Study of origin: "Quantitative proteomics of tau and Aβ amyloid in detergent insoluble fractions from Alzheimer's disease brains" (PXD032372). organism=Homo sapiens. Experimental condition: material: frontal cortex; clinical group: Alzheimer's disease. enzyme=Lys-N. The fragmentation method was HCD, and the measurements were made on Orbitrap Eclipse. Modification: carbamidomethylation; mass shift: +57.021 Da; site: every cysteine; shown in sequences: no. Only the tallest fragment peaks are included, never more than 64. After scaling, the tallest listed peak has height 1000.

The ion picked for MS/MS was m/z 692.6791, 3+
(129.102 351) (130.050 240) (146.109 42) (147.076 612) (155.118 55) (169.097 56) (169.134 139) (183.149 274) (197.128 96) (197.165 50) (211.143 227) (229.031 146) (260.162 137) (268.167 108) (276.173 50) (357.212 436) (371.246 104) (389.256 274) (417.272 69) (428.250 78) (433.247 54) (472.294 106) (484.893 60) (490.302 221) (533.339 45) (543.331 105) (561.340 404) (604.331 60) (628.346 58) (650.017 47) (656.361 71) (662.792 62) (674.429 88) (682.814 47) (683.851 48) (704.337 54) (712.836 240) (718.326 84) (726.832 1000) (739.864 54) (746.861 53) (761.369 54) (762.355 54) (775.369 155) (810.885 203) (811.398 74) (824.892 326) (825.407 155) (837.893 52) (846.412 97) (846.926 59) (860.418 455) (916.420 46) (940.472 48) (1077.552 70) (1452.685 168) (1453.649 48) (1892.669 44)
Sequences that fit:
1. KWQNVHFHCSGAPVAPLQ (secure)
PTMs: only the fixed ones
Monoisotopic mass: 2075.0159 Da
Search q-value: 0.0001
Protein: Calcium/calmodulin-dependent protein kinase type II subunit beta (CAMK2B, Q13554)
Species: Homo sapiens
Neutral mass: 2075.015 Da
Order not fixed by the main ion series: K1-V5, H6-F7, C9-S10, G11-A12
Peak assignments: 130.050 = y1-NH3; 147.076 = y1; 169.097 = internal AP; 169.134 = internal PV-CO; 183.149 = internal PL-CO; 197.128 = internal PV; 211.143 = internal PL; 260.162 = y2; 268.167 = internal APV; 357.212 = y3; 428.250 = y4; 656.361 = b5; 662.792 = b10++; 682.814 = b11-NH3++; 718.326 = b12-NH3++; 726.832 = b12++; 775.369 = b13++; 824.892 = b14++; 860.418 = b15++; 940.472 = b7; 1077.552 = b8; 1452.685 = b12